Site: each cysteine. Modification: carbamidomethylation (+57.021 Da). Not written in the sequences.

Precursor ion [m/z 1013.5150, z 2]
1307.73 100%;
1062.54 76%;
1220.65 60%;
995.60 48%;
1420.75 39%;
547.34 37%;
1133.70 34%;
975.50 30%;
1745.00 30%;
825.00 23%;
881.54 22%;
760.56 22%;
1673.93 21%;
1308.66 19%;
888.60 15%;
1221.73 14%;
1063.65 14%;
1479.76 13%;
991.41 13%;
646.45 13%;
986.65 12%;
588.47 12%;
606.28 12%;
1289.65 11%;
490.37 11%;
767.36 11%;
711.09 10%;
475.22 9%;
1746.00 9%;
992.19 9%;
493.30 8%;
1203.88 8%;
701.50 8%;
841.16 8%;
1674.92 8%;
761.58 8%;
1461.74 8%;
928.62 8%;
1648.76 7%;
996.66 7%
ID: TYIDLLSSASSQNVGHAPR[Label:13C(6)15N(4)], confident
Chemical formula: C80[13C]6H138N22[15N]4O30
Monoisotopic mass: 2025.0155 Da
Precursor error: -0.0 ppm
Backbone bonds with an ion: 15 of 18
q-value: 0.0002
Protein: (S)-3-amino-2-methylpropionate transaminase (NWMN_2501, A0A0H3KF96)
Location: 55-73
Protein's organism: Staphylococcus aureus
Precursor neutral mass: 2025.015 Da
Stretches of unproven order: T1-Y2, A17-R19
Identified fragments:
1307.73 100% "y13";
1062.54 76% "y10";
1220.65 60% "y12";
995.60 48% "unknown";
1420.75 39% "y14";
547.34 37% "y5";
1133.70 34% "y11";
975.50 30% "y9";
1745.00 30% "b17 or y17-NH3";
825.00 23% "y16^2";
881.54 22% "y17^2";
760.56 22% "y7";
1673.93 21% "b16";
1308.66 19% "y13+i";
888.60 15% "y8";
1221.73 14% "y12+i";
1063.65 14% "y10+i";
1479.76 13% "b14";
991.41 13% "unknown";
646.45 13% "y6";
986.65 12% "unknown";
588.47 12% "b5-H2O";
606.28 12% "b5";
1289.65 11% "y13-H2O";
490.37 11% "y4";
767.36 11% "y15^2";
711.09 10% "y14^2";
475.22 9% "b4-H2O";
1746.00 9% "unknown";
992.19 9% "unknown";
493.30 8% "b4";
1203.88 8% "unknown";
701.50 8% "b6-H2O";
841.16 8% "unknown";
1674.92 8% "b16+i";
761.58 8% "y7+i";
1461.74 8% "b14-H2O";
928.62 8% "unknown";
1648.76 7% "y16";
996.66 7% "unknown"

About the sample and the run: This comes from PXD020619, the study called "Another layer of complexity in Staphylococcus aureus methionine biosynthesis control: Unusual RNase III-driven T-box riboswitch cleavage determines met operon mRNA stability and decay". The sample is from Staphylococcus aureus subsp. aureus str. Newman. Experimental condition: strain: Newman; material: cells; medium: chemically defined medium without methionine; treatment: methionine addition after methionine deprivation; dose: 10 mM methionine. Protease used: trypsin. MS2 resolution: low (0.5 m/z tolerance).